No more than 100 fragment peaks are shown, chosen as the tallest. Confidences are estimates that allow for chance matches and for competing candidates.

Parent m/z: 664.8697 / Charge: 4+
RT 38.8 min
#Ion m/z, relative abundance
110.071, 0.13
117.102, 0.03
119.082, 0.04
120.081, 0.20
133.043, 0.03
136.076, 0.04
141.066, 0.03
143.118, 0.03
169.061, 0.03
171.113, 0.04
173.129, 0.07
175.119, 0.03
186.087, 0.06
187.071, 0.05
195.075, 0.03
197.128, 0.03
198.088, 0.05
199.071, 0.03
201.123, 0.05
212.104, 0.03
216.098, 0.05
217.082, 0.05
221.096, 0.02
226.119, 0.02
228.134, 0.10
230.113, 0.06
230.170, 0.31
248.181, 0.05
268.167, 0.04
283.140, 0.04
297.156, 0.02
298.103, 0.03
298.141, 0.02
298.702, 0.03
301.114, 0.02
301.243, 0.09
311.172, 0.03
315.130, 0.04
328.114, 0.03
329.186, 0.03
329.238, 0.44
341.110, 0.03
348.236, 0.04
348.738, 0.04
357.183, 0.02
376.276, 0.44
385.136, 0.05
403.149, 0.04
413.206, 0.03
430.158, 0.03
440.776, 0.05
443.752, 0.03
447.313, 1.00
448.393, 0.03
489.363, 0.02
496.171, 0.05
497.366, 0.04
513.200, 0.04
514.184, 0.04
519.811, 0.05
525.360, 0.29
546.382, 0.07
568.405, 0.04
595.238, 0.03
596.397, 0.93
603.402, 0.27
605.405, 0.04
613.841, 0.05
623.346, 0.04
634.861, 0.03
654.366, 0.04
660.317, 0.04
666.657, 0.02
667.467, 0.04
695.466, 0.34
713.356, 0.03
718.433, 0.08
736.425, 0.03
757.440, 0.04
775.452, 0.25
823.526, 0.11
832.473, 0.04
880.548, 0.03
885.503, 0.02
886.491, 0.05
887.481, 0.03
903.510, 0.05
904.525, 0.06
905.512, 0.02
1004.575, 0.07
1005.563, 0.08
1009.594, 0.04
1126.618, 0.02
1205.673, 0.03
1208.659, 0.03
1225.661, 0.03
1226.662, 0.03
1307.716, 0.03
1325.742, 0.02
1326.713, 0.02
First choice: (+229.16)-VPVAVQGEDTVQSLTQGDGVAK(+229.16)
Estimated confidence: near certain
Competing matches: n/a
Chemical formula: C109[13C]8H196N28[15N]2O39; Error: +0.4 ppm; Backbone bonds with an ion: 15 of 21; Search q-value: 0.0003; Taxon: Homo sapiens; Stretches of unproven order: P2-V3, D9-T10, V11-T15
Fragment ions:
m/z 143.118: VA-28 internal
m/z 169.061: GE-18 internal
m/z 171.113: VA internal
m/z 173.129: TV-28 internal
m/z 186.087: QG internal
m/z 187.071: GE internal
m/z 197.128: PV internal
m/z 198.088: QS-18 internal
m/z 199.071: DT-18 internal
m/z 201.123: TV internal
m/z 212.104: TQ-18 internal
m/z 216.098: QS internal
m/z 217.082: DT internal
m/z 228.134: VQ internal
m/z 230.113: TQ internal
m/z 230.170: tag ion
m/z 268.167: PVA internal
m/z 301.114: QGD internal
m/z 301.243: a1
m/z 315.130: QGE internal
m/z 329.238: b1
m/z 376.276: y1
m/z 403.149: GEDT internal
m/z 430.158: QGED internal
m/z 447.313: y2
m/z 497.366: a3
m/z 525.360: b3
m/z 546.382: y3
m/z 568.405: a4
m/z 596.397: b4
m/z 603.402: y4
m/z 667.467: a5
m/z 695.466: b5
m/z 718.433: y5
m/z 757.440: y6-18
m/z 775.452: y6
m/z 823.526: b6
m/z 880.548: b7
m/z 885.503: y7-18
m/z 886.491: y7-17
m/z 903.510: y7
m/z 1009.594: b8
m/z 1225.661: b10
m/z 1226.662: b10 iso1
m/z 1307.716: b11-17

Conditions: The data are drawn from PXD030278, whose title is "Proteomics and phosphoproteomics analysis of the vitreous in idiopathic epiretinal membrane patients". This one is from Homo sapiens. Experimental condition: material: vitreous humor. Cleavage enzyme: trypsin. Instrument: Orbitrap Exploris 480, HCD.